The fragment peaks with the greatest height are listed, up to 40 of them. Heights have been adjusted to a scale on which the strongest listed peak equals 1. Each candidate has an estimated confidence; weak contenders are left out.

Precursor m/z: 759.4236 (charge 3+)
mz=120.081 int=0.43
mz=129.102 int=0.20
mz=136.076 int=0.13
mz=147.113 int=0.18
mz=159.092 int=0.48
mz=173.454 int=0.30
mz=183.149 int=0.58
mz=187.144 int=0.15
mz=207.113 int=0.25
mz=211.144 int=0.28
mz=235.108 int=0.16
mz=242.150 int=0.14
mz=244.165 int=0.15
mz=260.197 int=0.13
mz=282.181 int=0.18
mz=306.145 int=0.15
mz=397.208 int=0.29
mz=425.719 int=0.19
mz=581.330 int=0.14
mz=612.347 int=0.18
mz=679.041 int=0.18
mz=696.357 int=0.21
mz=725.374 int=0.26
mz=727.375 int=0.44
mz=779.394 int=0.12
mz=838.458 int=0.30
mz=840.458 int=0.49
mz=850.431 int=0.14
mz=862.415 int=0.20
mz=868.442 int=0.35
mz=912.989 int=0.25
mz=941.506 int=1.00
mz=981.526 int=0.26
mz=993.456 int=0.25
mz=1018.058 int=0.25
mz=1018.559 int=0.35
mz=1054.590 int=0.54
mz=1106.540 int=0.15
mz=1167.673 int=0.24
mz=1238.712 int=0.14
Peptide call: AGIPIADALDTALLTLDNTHLK (0.99)
Mods: none; Elemental formula: C101H170N26O33; Theoretical neutral mass: 2275.2424 Da; Precursor mass error: +2.9 ppm; Intensity explained: 49%; Backbone bonds with an ion: 11 of 21; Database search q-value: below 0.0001; Neutral mass: 2275.249 Da
Peak annotations:
y_1 147.113
y_2 260.197
y_5 612.347
y_6 727.375
y_7 840.458
y_8 941.506
y_9 1054.590
y_10 1167.673
y_11 1238.712
y_17(2+) 912.989
y_19(2+) 1018.058
y_19(3+) 679.041
b_3 242.150
y_1-H2O 129.102
PIA internal 282.181
PIAD internal 397.208
PIADAL internal 581.330
y_19(2+) 13C 1018.559
Likely interfering peptide: NGVFHVALPTDGWWGFAALMDDDEKIK (4+, m/z 758.87): b_7 725.374, b_8 838.458, y_7 862.415, y_8 993.456, y_9 1106.540

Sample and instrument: Organisms in this study: Sulfurospirillum multivorans and Sulfurospirillum cavolei NBRC 109482. Sample details: material: cells; extract: crude extract, short SDS gel cleanup. The digestion used trypsin. Mass spectrometer: Orbitrap Fusion. Fragmentation method: HCD.